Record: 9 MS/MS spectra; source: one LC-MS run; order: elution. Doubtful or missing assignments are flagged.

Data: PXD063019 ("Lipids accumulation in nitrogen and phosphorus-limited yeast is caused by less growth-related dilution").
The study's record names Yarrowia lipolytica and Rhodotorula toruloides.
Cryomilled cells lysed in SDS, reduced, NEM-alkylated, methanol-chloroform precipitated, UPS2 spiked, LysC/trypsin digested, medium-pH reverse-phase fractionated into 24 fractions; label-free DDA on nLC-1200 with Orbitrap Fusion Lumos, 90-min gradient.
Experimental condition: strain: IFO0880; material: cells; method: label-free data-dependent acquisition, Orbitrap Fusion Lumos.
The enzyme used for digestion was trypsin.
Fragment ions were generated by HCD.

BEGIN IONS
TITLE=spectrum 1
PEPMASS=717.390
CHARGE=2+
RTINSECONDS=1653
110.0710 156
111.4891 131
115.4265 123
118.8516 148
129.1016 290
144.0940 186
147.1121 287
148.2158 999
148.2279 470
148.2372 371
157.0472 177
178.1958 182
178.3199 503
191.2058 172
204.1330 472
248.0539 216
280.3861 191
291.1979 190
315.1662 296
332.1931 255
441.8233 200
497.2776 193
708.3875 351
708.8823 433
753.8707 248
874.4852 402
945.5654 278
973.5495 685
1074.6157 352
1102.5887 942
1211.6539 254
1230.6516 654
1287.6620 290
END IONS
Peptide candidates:
#1 VVRPSATYVEQGK [90%]
Molecular formula: C63H104N18O20
Fragment annotation: 1102.59 (b10); 973.55 (b9); 1230.65 (b11); 204.13 (y2); 708.88 (p-NH3^2); 874.49 (b8); 708.39 (p-H2O^2); 315.17 (y3-NH3); 129.10 (y1-H2O); 1287.66 (b12); 147.11 (y1); 332.19 (y3)

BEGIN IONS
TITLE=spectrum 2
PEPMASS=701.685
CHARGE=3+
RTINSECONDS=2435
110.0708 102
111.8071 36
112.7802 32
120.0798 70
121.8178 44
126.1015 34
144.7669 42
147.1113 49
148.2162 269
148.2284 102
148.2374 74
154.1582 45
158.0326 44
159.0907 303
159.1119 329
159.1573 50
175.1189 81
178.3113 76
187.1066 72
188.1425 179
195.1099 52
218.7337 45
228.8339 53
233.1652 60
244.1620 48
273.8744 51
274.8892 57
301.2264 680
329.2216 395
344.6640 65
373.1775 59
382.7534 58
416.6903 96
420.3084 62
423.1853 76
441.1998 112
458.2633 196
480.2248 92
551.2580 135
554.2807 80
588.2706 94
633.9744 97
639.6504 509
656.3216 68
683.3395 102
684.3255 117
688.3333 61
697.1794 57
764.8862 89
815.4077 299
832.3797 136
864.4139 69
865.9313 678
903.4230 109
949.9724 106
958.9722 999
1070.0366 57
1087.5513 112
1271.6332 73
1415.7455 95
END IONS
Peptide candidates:
#1 SVWTTTRPASIASGHASMSR [99%]
Molecular formula: C88H143N29O29S
Fragment annotation: 958.97 (y18^2); 865.93 (y17^2); 639.65 (y18^3); 159.11 (a2); 159.09 (Imm-W); 815.41 (y16^2); 832.38 (y8); 551.26 (y5); 1087.55 (b10); 903.42 (y9); 949.97 (y18-H2O^2); 110.07 (Imm-H); 416.69 (y8^2); 1415.75 (b14); 480.22 (y4); 764.89 (y15^2); 175.12 (y1); 1271.63 (y13); 187.11 (b2); 344.66 (y6^2); 373.18 (y7^2)

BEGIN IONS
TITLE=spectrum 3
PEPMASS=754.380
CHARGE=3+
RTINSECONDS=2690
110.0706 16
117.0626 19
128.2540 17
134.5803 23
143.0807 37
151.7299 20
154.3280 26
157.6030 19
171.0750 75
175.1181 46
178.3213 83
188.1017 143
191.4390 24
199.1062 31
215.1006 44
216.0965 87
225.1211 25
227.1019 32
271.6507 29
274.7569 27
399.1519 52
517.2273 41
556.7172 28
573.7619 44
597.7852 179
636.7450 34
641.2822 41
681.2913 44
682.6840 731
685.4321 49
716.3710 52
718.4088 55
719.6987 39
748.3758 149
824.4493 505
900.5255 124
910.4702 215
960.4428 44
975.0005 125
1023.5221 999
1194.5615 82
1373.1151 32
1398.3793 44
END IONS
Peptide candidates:
#1 NTPEGDPDREHLSQAVQVIR [90%]
Molecular formula: C94H153N31O34; Protein's organism: Rhodotorula toruloides
Fragment annotation: 1023.52 (y18^2); 682.68 (y18^3); 824.45 (y14^2); 910.47 (y16^2); 748.38 (p-H2O^3); 188.10 (a2); 975.00 (y17^2); 900.53 (y8); 216.10 (b2); 718.41 (y12^2); 399.15 (internal-PEGD); 685.43 (y6); 175.12 (y1); 227.10 (internal-PE); 199.11 (internal-TP); 110.07 (Imm-H)

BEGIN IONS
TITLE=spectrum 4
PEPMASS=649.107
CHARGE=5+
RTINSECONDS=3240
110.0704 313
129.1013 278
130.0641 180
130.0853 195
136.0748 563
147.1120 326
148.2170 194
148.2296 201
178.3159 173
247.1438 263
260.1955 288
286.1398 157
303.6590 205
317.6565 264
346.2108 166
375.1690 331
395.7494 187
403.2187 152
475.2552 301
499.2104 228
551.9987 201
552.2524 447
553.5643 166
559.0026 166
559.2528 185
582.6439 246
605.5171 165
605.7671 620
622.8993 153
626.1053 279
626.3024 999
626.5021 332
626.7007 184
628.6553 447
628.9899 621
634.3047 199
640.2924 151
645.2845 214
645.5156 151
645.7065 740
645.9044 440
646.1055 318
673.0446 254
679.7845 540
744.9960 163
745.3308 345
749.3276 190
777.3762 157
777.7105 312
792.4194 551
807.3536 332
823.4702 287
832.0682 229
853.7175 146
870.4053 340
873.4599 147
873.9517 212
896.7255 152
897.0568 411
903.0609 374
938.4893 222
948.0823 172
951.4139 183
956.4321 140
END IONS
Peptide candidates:
#1 DQRPHDYTETDHYPRPSHADWTYLLK [90%]
Molecular formula: C145H205N41O45
Fragment annotation: 626.30 (y25^5 isotope); 645.71 (p-NH3^5); 628.99 (y15^3 isotope); 136.07 (Imm-Y); 792.42 (y13^2); 679.78 (b11^2); 628.66 (y15^3); 645.90 (p-NH3^5 isotope); 745.33 (b18^3 isotope); 626.50 (y25^5 2nd isotope); 375.17 (b6^2); 147.11 (y1); 646.11 (p-NH3^5 2nd isotope); 110.07 (Imm-H); 777.71 (y19^3 isotope); 260.20 (y2); 823.47 (y6); 626.11 (y25^5); 129.10 (y1-H2O); 317.66 (b5^2); 499.21 (b12^3); 938.49 (y7); 873.95 (y14^2); 634.30 (b5); 130.09 (y1-NH3); 749.33 (b6); 626.70 (y25^5 3rd isotope); 553.56 (b13^3); 745.00 (b18^3); 777.38 (y19^3)

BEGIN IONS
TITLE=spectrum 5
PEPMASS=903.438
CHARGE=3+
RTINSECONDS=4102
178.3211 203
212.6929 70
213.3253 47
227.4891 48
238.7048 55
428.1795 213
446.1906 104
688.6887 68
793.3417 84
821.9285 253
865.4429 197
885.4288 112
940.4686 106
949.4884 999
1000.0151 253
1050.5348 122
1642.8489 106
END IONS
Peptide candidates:
#1 [Acetyl]-ASSTGYTTPASPSSSEAAHSLTSSLLR [60%]
Fragment annotation: 949.49 (y19^2); 821.93 (y16^2); 1000.02 (y20^2); 428.18 (b5-H2O); 865.44 (y17^2); 1050.53 (y21^2); 1642.85 (y16); 446.19 (b5); 793.34 (b8-H2O)

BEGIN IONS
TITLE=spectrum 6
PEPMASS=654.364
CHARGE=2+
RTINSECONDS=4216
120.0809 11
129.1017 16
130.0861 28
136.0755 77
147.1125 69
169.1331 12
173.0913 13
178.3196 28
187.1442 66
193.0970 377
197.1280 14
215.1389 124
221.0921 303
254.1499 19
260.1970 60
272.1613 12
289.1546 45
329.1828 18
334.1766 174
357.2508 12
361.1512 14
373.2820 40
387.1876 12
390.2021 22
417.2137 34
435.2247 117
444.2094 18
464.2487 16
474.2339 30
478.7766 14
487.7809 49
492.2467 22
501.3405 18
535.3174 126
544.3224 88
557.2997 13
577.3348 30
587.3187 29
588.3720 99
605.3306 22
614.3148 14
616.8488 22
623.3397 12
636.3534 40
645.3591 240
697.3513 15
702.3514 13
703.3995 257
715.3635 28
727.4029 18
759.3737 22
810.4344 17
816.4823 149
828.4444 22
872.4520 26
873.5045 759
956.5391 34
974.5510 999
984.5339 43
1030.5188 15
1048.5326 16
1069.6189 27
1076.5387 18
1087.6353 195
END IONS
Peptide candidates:
#1 GYLTGLDSQLLK [99%]
Molecular formula: C59H98N14O19
Fragment annotation: 974.55 (y9); 873.50 (y8); 193.10 (a2); 221.09 (b2); 703.40 (y6); 645.36 (p-H2O^2); 1087.64 (y10); 334.18 (b3); 816.48 (y7); 535.32 (y10-H2O^2); 215.14 (internal-LT); 435.22 (b4); 588.37 (y5); 544.32 (y10^2); 136.08 (Imm-Y); 147.11 (y1); 187.14 (internal-LT-CO); 260.20 (y2); 487.78 (y9^2); 373.28 (y3); 417.21 (b4-H2O); 956.54 (y9-H2O); 577.33 (a6); 474.23 (b5-H2O); 587.32 (b6-H2O); 130.09 (y1-NH3); 1069.62 (y10-H2O); 605.33 (b6); 492.25 (b5); 616.85 (y11-H2O^2); 254.15 (internal-LTG-H2O); 501.34 (y4); 444.21 (internal-LDSQ); 329.18 (internal-SQL); 464.25 (a5); 1048.53 (b10); 129.10 (y1-H2O); 1030.52 (b10-H2O); 478.78 (y9-H2O^2); 197.13 (internal-LT-H2O); 702.35 (b7-H2O); 387.19 (internal-TGLD); 272.16 (internal-LTG)

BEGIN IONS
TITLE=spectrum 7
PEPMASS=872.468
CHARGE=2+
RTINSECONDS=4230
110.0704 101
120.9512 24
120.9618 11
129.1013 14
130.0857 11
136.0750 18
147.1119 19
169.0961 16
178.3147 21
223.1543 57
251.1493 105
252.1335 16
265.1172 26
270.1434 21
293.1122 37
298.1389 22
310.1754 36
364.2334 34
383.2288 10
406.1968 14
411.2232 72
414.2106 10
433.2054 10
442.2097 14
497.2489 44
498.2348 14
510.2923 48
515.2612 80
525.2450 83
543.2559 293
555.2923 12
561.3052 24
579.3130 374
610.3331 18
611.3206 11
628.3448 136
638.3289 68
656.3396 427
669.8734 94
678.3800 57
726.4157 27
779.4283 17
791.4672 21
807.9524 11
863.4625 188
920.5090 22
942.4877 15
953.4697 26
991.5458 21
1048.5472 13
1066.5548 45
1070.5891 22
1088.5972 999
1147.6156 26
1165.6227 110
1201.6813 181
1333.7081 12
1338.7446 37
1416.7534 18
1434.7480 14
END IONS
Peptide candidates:
#1 EYLHLPAEIVPATYK [99%]
Molecular formula: C83H126N18O23
Fragment annotation: 1088.60 (y10); 656.34 (b5); 579.31 (y5); 543.26 (b4); 863.46 (p-H2O^2); 1201.68 (y11); 628.34 (a5); 1165.62 (b10); 251.15 (internal-LH); 110.07 (Imm-H); 669.87 (y12^2); 525.25 (b4-H2O); 515.26 (a4); 411.22 (y3); 638.33 (b5-H2O); 678.38 (y6); 223.15 (internal-LH-CO); 510.29 (internal-PAEIV); 1066.55 (b9); 1338.74 (y12); 293.11 (b2); 310.18 (y2); 364.23 (internal-LHL); 726.42 (y13^2); 1147.62 (b10-H2O); 265.12 (a2); 953.47 (b8); 561.31 (y5-H2O); 298.14 (internal-PAE); 1070.59 (y10-H2O); 920.51 (y8); 270.14 (internal-PAT); 791.47 (y7); 991.55 (y9); 147.11 (y1); 1416.75 (b13-H2O); 136.08 (Imm-Y); 252.13 (internal-PAT-H2O); 169.10 (internal-PA); 1434.75 (b13); 129.10 (y1-H2O); 406.20 (b3); 1048.55 (b9-H2O); 1333.71 (b12); 130.09 (y1-NH3); 807.95 (y14^2); 433.21 (internal-PATY); 414.21 (internal-YLH)

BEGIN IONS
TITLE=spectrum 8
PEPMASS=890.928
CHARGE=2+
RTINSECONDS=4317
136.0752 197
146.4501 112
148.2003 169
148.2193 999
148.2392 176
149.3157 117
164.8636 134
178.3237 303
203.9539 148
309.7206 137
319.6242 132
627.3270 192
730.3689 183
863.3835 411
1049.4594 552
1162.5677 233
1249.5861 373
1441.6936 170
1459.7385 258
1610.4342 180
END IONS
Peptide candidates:
#1 TGYPLSLWSESADAGAR [90%]
Molecular formula: C78H117N21O27
Fragment annotation: 1049.46 (y10); 863.38 (y9); 1249.59 (y12); 1459.74 (y14); 1162.57 (y11); 136.08 (Imm-Y); 730.37 (y14^2); 1441.69 (y14-H2O)

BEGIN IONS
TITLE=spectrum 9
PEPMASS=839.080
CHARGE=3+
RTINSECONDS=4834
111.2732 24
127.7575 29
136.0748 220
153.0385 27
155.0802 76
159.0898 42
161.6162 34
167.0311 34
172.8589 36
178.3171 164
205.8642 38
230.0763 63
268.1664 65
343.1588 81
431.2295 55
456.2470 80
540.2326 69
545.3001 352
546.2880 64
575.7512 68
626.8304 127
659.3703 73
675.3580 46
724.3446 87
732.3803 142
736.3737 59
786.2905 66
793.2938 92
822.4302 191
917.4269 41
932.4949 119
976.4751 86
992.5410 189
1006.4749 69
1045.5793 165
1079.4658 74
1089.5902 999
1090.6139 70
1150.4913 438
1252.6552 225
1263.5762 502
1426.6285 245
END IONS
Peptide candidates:
#1 HLTQQQC[Nethylmaleimide]DAIYPGLYLEIER [90%]
Molecular formula: C112H171N29O35S
Fragment annotation: 1089.59 (y9); 1263.58 (b10); 1150.49 (b9); 545.30 (y9^2); 1426.63 (b11); 1252.66 (y10); 136.07 (Imm-Y); 822.43 (y6); 992.54 (y8); 626.83 (y10^2); 976.48 (b16-H2O^2); 155.08 (internal-PG); 1079.47 (b8); 659.37 (y5); 540.23 (b8^2); 575.75 (b9^2); 268.17 (internal-PGL); 546.29 (y4); 736.37 (b6); 431.23 (internal-IYPG)